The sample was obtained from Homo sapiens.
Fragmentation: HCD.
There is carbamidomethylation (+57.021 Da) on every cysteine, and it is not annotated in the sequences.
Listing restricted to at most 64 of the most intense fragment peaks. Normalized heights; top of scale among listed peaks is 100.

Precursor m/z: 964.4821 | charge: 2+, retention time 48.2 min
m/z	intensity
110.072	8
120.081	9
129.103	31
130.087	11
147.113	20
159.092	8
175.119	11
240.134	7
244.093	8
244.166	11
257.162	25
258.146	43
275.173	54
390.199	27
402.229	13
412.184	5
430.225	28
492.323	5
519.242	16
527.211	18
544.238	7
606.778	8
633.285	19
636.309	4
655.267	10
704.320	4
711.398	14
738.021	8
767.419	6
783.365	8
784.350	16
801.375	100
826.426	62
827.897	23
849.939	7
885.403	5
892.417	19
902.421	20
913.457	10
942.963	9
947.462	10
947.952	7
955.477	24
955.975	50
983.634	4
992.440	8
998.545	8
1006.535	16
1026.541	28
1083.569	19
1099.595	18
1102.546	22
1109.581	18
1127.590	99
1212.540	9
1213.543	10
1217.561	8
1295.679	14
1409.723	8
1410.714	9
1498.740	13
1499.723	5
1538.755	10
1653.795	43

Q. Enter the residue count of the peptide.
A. The peptide has 17 residues.

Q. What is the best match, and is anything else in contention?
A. RCIPALDSLTPANEDQK - near certain, 99%

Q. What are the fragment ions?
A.
m/z 129.103: y1-H2O
m/z 130.087: y1-NH3
m/z 147.113: y1
m/z 244.093: internal NE
m/z 257.162: y2-H2O
m/z 258.146: y2-NH3
m/z 275.173: y2
m/z 390.199: y3
m/z 402.229: a3
m/z 412.184: internal PANE
m/z 430.225: b3
m/z 519.242: y4
m/z 527.211: internal PANED
m/z 633.285: y5
m/z 655.267: internal PANEDQ
m/z 704.320: y6
m/z 711.398: b6
m/z 783.365: y7-H2O
m/z 784.350: y7-NH3
m/z 801.375: y7
m/z 826.426: b7
m/z 885.403: y8-NH3
m/z 902.421: y8
m/z 913.457: b8
m/z 955.477: prec-H2O++
m/z 955.975: prec-NH3++
m/z 998.545: a9
m/z 1026.541: b9
m/z 1099.595: a10
m/z 1102.546: y10
m/z 1109.581: b10-H2O
m/z 1127.590: b10
m/z 1217.561: y11
m/z 1295.679: b12
m/z 1409.723: b13
m/z 1410.714: b13 13C
m/z 1498.740: y14
m/z 1538.755: b14
m/z 1653.795: b15

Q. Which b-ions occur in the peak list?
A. b3, b6, b7, b8, b9, b10, b12, b13, b14 and b15.